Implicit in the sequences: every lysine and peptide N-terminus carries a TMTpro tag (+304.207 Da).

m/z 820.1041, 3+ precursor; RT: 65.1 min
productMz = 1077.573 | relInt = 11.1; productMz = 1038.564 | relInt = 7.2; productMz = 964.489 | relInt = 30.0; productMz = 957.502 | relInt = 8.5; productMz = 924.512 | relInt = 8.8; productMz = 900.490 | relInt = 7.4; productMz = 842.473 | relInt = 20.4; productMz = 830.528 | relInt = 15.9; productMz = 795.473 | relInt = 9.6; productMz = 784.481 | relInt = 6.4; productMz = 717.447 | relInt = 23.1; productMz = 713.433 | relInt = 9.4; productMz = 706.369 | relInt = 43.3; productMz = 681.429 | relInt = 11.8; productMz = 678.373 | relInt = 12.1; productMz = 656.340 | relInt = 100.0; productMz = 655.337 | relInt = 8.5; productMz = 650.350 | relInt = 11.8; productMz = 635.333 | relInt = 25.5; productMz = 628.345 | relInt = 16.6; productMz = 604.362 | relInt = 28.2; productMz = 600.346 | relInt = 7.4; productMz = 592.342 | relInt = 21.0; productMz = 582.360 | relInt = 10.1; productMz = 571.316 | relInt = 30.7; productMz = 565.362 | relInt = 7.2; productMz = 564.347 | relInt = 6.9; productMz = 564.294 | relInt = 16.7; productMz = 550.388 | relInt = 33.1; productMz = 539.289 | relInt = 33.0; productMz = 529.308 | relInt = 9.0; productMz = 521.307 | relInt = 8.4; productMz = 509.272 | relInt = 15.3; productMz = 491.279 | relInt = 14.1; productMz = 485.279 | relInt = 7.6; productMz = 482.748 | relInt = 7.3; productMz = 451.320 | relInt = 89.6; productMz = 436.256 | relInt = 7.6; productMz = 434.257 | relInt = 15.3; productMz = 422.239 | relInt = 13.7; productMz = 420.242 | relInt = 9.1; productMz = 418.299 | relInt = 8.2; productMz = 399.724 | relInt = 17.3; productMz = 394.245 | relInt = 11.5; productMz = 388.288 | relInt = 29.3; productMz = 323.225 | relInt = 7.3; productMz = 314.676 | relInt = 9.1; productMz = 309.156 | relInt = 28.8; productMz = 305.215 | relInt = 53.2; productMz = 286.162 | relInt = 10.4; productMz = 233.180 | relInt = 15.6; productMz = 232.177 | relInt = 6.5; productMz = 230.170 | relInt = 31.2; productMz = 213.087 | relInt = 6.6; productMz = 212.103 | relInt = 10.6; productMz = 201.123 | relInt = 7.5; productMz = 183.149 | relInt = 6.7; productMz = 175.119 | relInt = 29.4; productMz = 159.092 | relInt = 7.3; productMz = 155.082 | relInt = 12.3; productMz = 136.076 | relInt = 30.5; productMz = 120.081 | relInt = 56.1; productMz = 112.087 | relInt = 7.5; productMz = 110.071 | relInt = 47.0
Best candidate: M(+15.99)GFPPNIVESAAENMVK
ID confidence: high
Modifications: oxidation on M1
Chemical formula: C96[13C]14H178N22[15N]4O32S2
Monoisotopic mass: 2457.2893 Da
Error: +0.5 ppm
Matched intensity: 43%
Bonds covered: 9 of 16
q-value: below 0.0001
Species: Homo sapiens
Order not fixed by the main ion series: M1-G2, P4-N6, V8-A12
Peak assignments:
- y(1) +K, 451.320
- y(2) +V, 550.388
- y(3) +M, 681.429
- y(4) +N, 795.473
- y(5) +E, 924.512
- b(2) +M(+15.99)G, 509.272
- b(3) +F, 656.340
- b(6) +PPN, 964.489
- b(7) +I, 1077.573
- b(3)-CH4SO, 592.342
- b(6)-CH4SO, 900.490
- a(3), 628.345
- int(PPN), 309.156
- int(PPNI), 422.239
- int(PPNIV), 521.307
- int(PPNIVE), 650.350
- imm F, 120.081
- tag ion, 305.215

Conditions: Organism(s): Homo sapiens. Experimental condition: strain: LNCaP; material: nuclear lysate. The digestion used trypsin. Which instrument and fragmentation? Orbitrap Exploris 480 and HCD.